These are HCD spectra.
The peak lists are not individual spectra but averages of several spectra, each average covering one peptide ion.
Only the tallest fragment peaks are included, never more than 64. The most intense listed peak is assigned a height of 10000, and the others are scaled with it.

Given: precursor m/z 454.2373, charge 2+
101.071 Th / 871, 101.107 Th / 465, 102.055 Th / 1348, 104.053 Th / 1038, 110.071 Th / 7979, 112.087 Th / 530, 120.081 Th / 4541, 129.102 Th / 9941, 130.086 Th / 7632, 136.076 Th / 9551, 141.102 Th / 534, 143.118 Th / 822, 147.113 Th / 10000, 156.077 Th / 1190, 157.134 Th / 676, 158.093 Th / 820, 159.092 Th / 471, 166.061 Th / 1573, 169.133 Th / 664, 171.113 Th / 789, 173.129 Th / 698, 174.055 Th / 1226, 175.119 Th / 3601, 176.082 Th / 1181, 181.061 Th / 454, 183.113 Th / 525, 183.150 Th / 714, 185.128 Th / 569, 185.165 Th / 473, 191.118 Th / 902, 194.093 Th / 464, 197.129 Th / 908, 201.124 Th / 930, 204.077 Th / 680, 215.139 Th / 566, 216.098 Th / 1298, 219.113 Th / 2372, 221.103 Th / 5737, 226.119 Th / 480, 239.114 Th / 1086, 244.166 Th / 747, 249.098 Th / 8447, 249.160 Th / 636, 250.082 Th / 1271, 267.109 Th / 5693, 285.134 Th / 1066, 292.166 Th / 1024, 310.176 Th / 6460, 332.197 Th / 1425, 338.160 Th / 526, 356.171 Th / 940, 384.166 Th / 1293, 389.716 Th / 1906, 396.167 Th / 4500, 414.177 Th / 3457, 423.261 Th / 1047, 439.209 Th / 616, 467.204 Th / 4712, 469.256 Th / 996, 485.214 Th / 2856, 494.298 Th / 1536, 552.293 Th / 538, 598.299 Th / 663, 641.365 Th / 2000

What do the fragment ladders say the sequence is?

The precursor is at m/z 454.2373, its charge is 2+, and its neutral mass is 906.460 Da.

y series from the C-terminal end, starting value H2O + H+ (19.018):
y1 147.113: +128.095 = K
y2 310.176: +163.063 = Y
y3 423.261: +113.085 = L/I
y4 494.298: +71.037 = A
y5 641.365: +147.067 = F
From the last y ion to the whole peptide (MH+): 266.10 = a gap, perhaps E + H

b series, read from the N-terminus, starting from a proton (1.007):
b2 267.109: +266.102 = a gap, perhaps E + H
b3 414.177: +147.068 = F
b4 485.214: +71.037 = A
b5 598.299: +113.085 = L/I
MH+ - H2O - last b ion: 291.16 = a gap, perhaps K + Y

Result: <gap 266.102>FALYK, incomplete where a mass is shown. Each L may be isoleucine.

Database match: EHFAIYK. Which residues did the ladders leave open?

EH accounts for the 266.102 gap (calc. 266.102).
Peptide mass: 906.460 Da (calculated).

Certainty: confident, 99%
Marked peaks: y1 = 147.113; y2 = 310.176; y3 = 423.261; y4 = 494.298; y5 = 641.365; y6^2+ = 389.716; b2 = 267.109; b3 = 414.177; b4 = 485.214; b5 = 598.299; y1-18 = 129.102; y1-17 = 130.086; y2-18 = 292.166; b2-18 = 249.098; b3-18 = 396.167; b4-18 = 467.204; a1 = 102.055; a2 = 239.114; internal-AI-28 = 157.134; internal-AI = 185.128; internal-FA-28 = 191.118; internal-FA = 219.113; internal-HF = 285.134; internal-FAI = 332.197; internal-HFA = 356.171; internal-HFAI = 469.256; Imm-K = 101.107; Imm-H = 110.071; Imm-F = 120.081; Imm-Y = 136.076